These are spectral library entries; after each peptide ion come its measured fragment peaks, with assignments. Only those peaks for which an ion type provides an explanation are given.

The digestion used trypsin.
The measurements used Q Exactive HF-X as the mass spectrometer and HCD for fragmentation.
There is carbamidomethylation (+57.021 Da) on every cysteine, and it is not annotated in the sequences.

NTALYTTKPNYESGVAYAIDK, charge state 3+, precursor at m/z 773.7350
129.1043 = 42 "y1-H2O"
136.0777 = 76 "imm. Y"
147.1149 = 19 "y1"
188.1058 = 30 "a2"
198.0903 = 19 "b2-H2O"
216.1010 = 100 "b2"
259.1429 = 9 "a3"
262.1435 = 17 "y2"
269.1287 = 20 "b3-H2O"
287.1391 = 45 "b3"
331.2019 = 7 "internal TTK"
348.1976 = 17 "internal ALY"
375.2267 = 10 "y3"
400.2241 = 18 "b4"
446.2671 = 10 "y4"
449.2445 = 12 "internal TALY"
563.2870 = 51 "b5"
609.3307 = 10 "y5"
664.3353 = 79 "b6"
680.3726 = 15 "y6"
713.8593 = 6 "y13++"
777.9037 = 11 "y14++"
878.9529 = 19 "y16++"
923.4963 = 13 "y9"
960.4879 = 32 "y17++"
1017.0292 = 17 "y18++"
1052.5417 = 25 "y10"
1426.7053 = 38 "y13"
How sure: almost certain, 99%

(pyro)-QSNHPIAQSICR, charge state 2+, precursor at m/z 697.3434
110.0731 = 40 "imm. H"
175.1221 = 9 "y1"
311.1750 = 9 "internal QSI-H2O"
318.1269 = 5 "y2-NH3"
329.1866 = 8 "internal QSI"
335.1540 = 4 "y2"
410.2456 = 6 "internal PIAQ"
422.1839 = 76 "a4"
432.1658 = 3 "b4-H2O"
433.1529 = 4 "b4-NH3"
450.1786 = 55 "b4"
472.7591 = 8 "y8++"
532.2864 = 4 "y9-H2O++"
535.2735 = 8 "y4"
541.2857 = 3 "y9++"
547.2332 = 3 "b5"
632.3237 = 7 "a6"
660.3195 = 10 "b6"
663.3337 = 9 "y5"
688.3412 = 4 "precursor-H2O++"
688.8328 = 17 "precursor-NH3++"
731.3549 = 5 "b7"
734.3715 = 26 "y6"
847.4556 = 10 "y7"
927.4889 = 4 "y8-NH3"
944.5115 = 100 "y8"
How sure: almost certain, 98%